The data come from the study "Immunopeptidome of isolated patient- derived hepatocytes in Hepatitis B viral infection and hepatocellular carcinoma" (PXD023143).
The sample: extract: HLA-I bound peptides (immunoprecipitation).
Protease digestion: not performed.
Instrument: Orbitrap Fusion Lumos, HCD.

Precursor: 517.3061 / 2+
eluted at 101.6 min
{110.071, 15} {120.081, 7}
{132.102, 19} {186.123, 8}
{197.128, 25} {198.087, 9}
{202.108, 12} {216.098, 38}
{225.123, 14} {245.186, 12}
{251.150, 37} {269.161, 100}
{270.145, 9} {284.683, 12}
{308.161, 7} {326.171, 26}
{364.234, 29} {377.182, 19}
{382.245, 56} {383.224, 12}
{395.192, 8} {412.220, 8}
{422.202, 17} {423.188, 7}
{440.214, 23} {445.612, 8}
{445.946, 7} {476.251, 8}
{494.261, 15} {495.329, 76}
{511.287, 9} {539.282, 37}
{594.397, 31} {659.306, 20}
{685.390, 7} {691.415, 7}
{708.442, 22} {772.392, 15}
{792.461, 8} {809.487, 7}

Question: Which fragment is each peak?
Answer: 132.102 (y1 +L), 269.161 (y2 +H), 382.245 (y3 +L), 495.329 (y4 +I), 594.397 (y5 +V), 708.442 (y6 +N), 809.487 (y7 +T), 225.123 (b2 +[Gln->pyro-Glu]-QL), 326.171 (b3 +T), 440.214 (b4 +N), 539.282 (b5 +V), 251.150 (y2-H2O), 364.234 (y3-H2O), 691.415 (y6-NH3), 792.461 (y7-NH3), 308.161 (b3-H2O), 422.202 (b4-H2O), 423.188 (b4-NH3), 197.128 (a2), 412.220 (a4), 511.287 (a5), 198.087 (TN-H2O internal), 216.098 (TN internal), 110.071 (Imm-H)

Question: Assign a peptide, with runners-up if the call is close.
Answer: [Gln->pyro-Glu]-QLTNVILHL [0.99]

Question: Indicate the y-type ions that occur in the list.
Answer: y1, y2, y3, y4, y5, y6 and y7.